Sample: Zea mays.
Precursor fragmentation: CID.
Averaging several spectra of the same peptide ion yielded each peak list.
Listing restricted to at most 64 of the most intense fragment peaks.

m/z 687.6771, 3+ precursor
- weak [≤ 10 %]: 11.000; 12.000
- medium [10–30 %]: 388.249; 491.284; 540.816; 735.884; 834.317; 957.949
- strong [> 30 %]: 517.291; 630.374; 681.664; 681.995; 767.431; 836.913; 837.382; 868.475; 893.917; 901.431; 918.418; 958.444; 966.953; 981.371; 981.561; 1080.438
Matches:
* KMESDSSSEVITHIEIQK: 99%
Modifications: none
Chemical formula: C86H145N23O33S
Bonds covered: 13 of 17
Protein match: Small ribosomal subunit protein uS3c (rps3, P06586)
Taxon: Zea mays
Residues whose order the peaks leave open: S4-D5, S6-E9
Identified fragments: 388.249 y3; 491.284 y8++; 517.291 y4; 540.816 y9++; 630.374 y5; 681.664 prec-H2O+++; 681.995 prec-NH3+++; 735.884 y13++; 767.431 y6; 834.317 b8-H2O; 836.913 y15++; 837.382 b15++; 868.475 y7; 893.917 b16++; 901.431 y16++; 957.949 b17++; 958.444 y17-NH3++; 966.953 y17++; 981.371 b9; 981.561 y8; 1080.438 b10